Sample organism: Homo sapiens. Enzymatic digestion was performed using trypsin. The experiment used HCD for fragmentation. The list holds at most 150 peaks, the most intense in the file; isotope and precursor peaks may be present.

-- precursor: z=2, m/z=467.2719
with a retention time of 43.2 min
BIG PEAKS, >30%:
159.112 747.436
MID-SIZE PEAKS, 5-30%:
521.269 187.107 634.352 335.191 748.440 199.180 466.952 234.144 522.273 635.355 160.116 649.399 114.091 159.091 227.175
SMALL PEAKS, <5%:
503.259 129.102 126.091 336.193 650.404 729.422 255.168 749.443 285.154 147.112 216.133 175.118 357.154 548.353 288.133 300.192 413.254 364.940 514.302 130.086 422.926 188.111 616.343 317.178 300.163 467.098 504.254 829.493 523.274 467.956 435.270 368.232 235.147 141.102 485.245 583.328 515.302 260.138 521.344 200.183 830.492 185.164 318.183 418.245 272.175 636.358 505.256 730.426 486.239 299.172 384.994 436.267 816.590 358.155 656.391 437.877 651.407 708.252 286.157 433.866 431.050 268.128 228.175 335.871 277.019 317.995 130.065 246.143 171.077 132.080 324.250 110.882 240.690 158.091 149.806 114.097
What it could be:
#1 SVIIWTSK, 99%
Mods: none; Formula: C44H72N10O12; Mass error: -4.1 ppm; Explained intensity: 81%; Bond coverage: 6 of 7; Protein: Intraflagellar transport protein 122 homolog (IFT122, Q9HBG6); Protein positions: 76-83; Protein's organism: Homo sapiens; Residues whose order the peaks leave open: S1-V2
Peak assignments:
mz,ion
129.102,y_1-H2O
130.086,y_1-NH3
147.112,y_1
159.091,immonium W
159.112,a_2
160.116,a_2 M+1
187.107,b_2
188.111,b_2 M+1
199.180,internal II-CO
200.183,internal II-CO M+1
216.133,y_2-H2O
227.175,internal II
228.175,internal II M+1
234.144,y_2
235.147,y_2 M+1
260.138,internal WT-CO
288.133,internal WT
300.192,b_3
317.178,y_3-H2O
318.183,y_3-H2O M+1
335.191,y_3
336.193,y_3 M+1
413.254,internal IIW
503.259,y_4-H2O
514.302,internal IIWT
515.302,internal IIWT M+1
521.269,y_4
522.273,y_4 M+1
523.274,y_4 M+2
616.343,y_5-H2O
634.352,y_5
635.355,y_5 M+1
636.358,y_5 M+2
729.422,y_6-H2O
730.426,y_6-H2O M+1
747.436,y_6
748.440,y_6 M+1
749.443,y_6 M+2